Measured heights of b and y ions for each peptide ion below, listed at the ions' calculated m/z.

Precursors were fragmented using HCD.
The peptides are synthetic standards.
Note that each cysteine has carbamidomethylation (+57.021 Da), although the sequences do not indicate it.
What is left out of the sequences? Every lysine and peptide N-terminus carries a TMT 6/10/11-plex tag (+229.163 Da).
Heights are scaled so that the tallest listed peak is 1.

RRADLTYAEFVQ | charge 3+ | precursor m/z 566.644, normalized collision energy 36
147.076:0.250 = y1, 246.145:0.040 = y2, 364.722:0.110 = b4 2+, 471.788:0.020 = b6 2+, 553.319:0.100 = b7 2+
588.838:0.190 = b8 2+, 653.359:1.000 = b9 2+, 726.893:0.260 = b10 2+, 728.436:0.030 = b4, 776.428:0.020 = b11 2+
1305.711:0.020 = b9

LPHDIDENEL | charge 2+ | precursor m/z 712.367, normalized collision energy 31
132.102:0.020 = y1, 261.145:0.020 = y2, 343.254:0.290 = b1, 375.187:0.040 = y3, 403.242:0.250 = b5 2+
440.307:0.030 = b2, 460.756:1.000 = b6 2+, 525.277:0.620 = b7 2+, 577.366:0.200 = b3, 582.298:0.750 = b8 2+
646.820:0.650 = b9 2+, 692.393:0.360 = b4, 805.477:0.170 = b5, 920.504:0.140 = b6, 1049.547:0.090 = b7
1081.480:0.020 = y9, 1163.589:0.040 = b8

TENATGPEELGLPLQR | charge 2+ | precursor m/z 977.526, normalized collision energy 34
175.119:0.900 = y1, 303.178:0.120 = y2, 331.218:0.610 = b1, 416.262:0.050 = y3, 460.260:0.910 = b2
513.314:1.000 = y4, 574.303:0.720 = b3, 626.398:0.110 = y5, 645.341:0.710 = b4, 683.420:0.360 = y6
746.388:0.680 = b5, 796.504:0.530 = y7, 803.410:0.470 = b6, 812.420:0.020 = y15 2+, 900.462:0.030 = b7
925.547:0.300 = y8, 1029.505:0.230 = b8, 1054.589:0.020 = y9, 1151.642:0.250 = y10, 1158.548:0.310 = b9
1208.663:0.460 = y11, 1271.632:0.140 = b10, 1309.711:0.290 = y12, 1328.653:0.240 = b11, 1380.748:0.140 = y13
1441.737:0.270 = b12, 1494.791:0.170 = y14, 1623.834:0.090 = y15, 1779.933:0.030 = b15